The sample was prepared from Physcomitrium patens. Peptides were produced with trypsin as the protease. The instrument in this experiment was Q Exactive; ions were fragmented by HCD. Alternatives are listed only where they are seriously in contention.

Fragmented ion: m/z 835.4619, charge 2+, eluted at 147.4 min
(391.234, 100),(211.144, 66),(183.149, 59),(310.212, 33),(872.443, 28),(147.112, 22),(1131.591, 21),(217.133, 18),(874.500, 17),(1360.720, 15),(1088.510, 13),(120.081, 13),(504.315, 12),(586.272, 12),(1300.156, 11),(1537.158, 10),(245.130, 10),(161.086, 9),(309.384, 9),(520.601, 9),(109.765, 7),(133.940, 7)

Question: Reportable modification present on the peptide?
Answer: No modifications to list.

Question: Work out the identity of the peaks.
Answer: y1 (147.11), y3 (391.23), y4 (504.32), y8 (874.50), y10 (1131.59), y12 (1360.72), b2 (211.14), b3 (310.21), a2 (183.15), int(PF-CO) (217.13), int(PF) (245.13), imm. F (120.08)

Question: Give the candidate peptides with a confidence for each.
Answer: PIVTQEQGLEAIPFK
Confidence in the match: 99%

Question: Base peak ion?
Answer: The ion at m/z 391.234 is y3, corresponding to the last 3 residues (PFK), charge 1+.